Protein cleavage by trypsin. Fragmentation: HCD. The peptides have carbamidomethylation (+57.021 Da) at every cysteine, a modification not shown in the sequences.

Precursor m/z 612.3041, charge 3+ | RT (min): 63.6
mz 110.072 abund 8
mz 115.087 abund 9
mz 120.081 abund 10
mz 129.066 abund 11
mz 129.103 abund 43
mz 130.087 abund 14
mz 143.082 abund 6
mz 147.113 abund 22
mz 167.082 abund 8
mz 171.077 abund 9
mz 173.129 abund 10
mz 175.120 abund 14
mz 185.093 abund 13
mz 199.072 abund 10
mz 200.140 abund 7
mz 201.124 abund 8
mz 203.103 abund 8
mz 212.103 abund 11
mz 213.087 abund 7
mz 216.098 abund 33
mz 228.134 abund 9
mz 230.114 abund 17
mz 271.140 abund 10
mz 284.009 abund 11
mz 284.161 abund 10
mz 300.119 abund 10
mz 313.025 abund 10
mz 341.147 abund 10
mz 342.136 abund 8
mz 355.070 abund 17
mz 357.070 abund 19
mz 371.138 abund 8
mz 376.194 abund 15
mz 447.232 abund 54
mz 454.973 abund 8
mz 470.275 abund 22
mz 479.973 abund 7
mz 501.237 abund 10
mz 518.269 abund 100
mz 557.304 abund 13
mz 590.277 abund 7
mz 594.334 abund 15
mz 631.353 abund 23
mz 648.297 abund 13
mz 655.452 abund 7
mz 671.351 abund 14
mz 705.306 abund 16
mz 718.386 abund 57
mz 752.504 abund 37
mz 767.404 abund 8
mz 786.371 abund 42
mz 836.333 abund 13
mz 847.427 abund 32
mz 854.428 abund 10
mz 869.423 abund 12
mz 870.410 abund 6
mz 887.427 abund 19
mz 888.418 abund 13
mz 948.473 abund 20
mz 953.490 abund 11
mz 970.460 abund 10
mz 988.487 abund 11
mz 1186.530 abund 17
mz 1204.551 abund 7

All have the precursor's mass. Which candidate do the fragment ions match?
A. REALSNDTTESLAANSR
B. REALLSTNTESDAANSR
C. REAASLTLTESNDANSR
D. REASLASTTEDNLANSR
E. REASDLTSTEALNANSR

The peptide is REALSNDTTESLAANSR (A). Matched ions (b and y): 15 for A, 5 for B, 3 for C, 4 for D and 3 for E.

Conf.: 0.99
Fragment ions:
| m/z | ion |
|---|---|
| 115.087 | internal AA-CO |
| 143.082 | internal AA |
| 173.129 | internal LS-CO |
| 175.120 | y1 |
| 185.093 | internal TT-H2O |
| 201.124 | internal LS |
| 203.103 | internal TT |
| 376.194 | y3 |
| 447.232 | y4 |
| 470.275 | b4 |
| 501.237 | y5-NH3 |
| 518.269 | y5 |
| 557.304 | b5 |
| 631.353 | y6 |
| 671.351 | b6 |
| 718.386 | y7 |
| 786.371 | b7 |
| 847.427 | y8 |
| 869.423 | b8-H2O |
| 870.410 | b8-NH3 |
| 887.427 | b8 |
| 948.473 | y9 |
| 970.460 | b9-H2O |
| 988.487 | b9 |
| 1186.530 | b11-H2O |
| 1204.551 | b11 |